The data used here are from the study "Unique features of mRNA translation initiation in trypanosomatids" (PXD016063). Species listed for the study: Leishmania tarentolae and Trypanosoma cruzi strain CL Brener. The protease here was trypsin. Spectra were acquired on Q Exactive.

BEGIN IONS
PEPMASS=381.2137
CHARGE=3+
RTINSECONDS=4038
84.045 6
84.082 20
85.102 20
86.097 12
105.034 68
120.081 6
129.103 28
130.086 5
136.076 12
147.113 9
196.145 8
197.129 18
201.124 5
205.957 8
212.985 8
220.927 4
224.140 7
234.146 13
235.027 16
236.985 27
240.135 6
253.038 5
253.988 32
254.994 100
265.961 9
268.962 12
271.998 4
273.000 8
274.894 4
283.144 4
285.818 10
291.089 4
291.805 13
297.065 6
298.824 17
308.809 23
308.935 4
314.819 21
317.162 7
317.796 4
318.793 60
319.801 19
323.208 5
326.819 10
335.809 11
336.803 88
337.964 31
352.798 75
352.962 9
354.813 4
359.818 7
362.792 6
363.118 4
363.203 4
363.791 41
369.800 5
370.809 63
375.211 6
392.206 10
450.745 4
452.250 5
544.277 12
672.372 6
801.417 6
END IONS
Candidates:
1. QLVEKYFSK, 0.90
Mods: none
Precursor error: +1.2 ppm
Matched intensity: 16%
Cleavages seen: 6 of 8
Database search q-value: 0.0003
Stretches of unproven order: Q1-L2, Y6-F7
Labelled peaks: y1-H2O 129.10; K-NH3 immonium 84.08; y2 234.15; y4 544.28; L/I immonium 86.10; Y immonium 136.08; y6-H2O++ 392.21; y1 147.11; b2-H2O 224.14; E-H2O immonium 84.05; y6 801.42; F immonium 120.08; p-H2O+++ 375.21; y5 672.37; b4-H2O 452.25; y1-NH3 130.09; b3-H2O 323.21; y7++ 450.75; y3-H2O 363.20